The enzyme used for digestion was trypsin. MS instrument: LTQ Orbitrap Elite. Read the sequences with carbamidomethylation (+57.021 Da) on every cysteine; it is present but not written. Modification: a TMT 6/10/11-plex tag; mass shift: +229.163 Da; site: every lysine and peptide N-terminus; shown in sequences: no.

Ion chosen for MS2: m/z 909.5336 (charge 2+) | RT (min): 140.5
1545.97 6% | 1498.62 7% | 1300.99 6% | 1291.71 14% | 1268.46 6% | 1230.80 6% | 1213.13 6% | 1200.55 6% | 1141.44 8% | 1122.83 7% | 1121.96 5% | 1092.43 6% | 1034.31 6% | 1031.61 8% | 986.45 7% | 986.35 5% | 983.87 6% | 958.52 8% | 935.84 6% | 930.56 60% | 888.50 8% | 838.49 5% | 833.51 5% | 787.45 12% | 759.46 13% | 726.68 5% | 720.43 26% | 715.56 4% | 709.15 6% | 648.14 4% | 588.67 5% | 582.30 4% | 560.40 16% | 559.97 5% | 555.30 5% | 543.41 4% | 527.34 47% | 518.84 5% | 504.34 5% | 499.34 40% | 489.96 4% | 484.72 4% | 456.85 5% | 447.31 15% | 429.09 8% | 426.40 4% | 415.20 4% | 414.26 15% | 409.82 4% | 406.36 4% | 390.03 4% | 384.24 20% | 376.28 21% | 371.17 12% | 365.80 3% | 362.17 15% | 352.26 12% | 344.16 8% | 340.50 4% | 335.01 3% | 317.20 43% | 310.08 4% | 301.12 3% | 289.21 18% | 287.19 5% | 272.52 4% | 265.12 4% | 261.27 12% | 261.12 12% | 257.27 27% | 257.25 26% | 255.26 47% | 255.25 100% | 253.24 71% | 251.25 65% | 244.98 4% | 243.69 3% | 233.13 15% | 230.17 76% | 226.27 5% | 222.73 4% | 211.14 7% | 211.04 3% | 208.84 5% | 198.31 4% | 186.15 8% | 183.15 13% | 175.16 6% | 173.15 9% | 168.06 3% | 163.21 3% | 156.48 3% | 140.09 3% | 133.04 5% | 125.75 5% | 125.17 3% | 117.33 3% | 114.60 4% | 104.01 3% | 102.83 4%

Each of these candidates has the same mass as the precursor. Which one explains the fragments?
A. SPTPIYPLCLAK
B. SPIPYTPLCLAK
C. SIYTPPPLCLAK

B; SPIPYTPLCLAK.

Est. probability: 99%
What each peak is:
| m/z | ion |
|---|---|
| 230.17 | cleaved tag |
| 930.56 | y6 |
| 527.34 | b3 |
| 317.20 | b1 |
| 499.34 | a3 |
| 720.43 | y4 |
| 376.28 | y1 |
| 289.21 | a1 |
| 560.40 | y3 |
| 414.26 | b2 |
| 447.31 | y2 |
| 362.17 | int. PYT |
| 759.46 | a5 |
| 371.17 | int. PLC |
| 787.45 | b5 |
| 344.16 | int. PYT-H2O |
| 1031.61 | y7 |
| 888.50 | b6 |
| 133.04 | imm C(cam) |
| 833.51 | y5 |
| 555.30 | int. PLCLA |